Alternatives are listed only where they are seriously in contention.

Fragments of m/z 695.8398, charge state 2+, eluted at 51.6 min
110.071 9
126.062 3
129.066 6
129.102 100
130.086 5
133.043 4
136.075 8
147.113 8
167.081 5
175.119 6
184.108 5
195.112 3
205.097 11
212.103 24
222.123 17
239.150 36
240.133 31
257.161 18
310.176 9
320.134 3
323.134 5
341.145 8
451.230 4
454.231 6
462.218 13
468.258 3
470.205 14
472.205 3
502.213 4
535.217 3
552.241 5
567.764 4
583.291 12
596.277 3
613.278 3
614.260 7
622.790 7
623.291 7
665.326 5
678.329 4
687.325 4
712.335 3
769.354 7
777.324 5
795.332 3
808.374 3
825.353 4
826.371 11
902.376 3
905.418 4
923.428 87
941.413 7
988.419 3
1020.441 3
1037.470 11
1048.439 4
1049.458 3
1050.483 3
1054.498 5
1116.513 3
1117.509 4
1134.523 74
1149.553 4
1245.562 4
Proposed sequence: KQPNPGGELC(cam)YK
Confidence: near certain
Formula: C60H95N17O19S | Theoretical neutral mass: 1389.6711 Da | Matched intensity: 79% | Protein: Tubulin--tyrosine ligase-like protein 12 (Ttll12, Q3UDE2) | Position in protein: 84-95 | Organism: Mus musculus | Neutral mass: 1389.665 Da | Stretches of unproven order: K1-Q2
Matched peaks:
ion	m/z
y1 +K	147.113
y2 +Y	310.176
y3 +C(cam)	470.205
y4 +L	583.291
y5 +E	712.335
y6 +G	769.354
y7 +G	826.371
y8 +P	923.428
y8^2	462.218
y9 +N	1037.470
y10 +P	1134.523
y10^2	567.764
b2 +KQ	257.161
b4 +PN	468.258
b11^2	622.790
y1-H2O	129.102
y1-NH3	130.086
y8-H2O	905.418
y9-NH3	1020.441
y10-H2O	1116.513
y11-NH3	1245.562
b2-H2O	239.150
b2-NH3	240.133
b4-NH3	451.230
parent-NH3^2	687.325
int. PN-CO	184.108
int. PN	212.103
int. PGGE	341.145
int. PGGEL	454.231
int. PNPGGE	552.241
int. PGGELC(cam)	614.260
Imm-C(cam)	133.043
Imm-Y	136.075
b11^2 isotope	623.291

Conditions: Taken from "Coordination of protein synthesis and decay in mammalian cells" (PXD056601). The sample analysed here came from Mus musculus. Protease: trypsin. Recorded with HCD fragmentation (instrument: Orbitrap Exploris 480).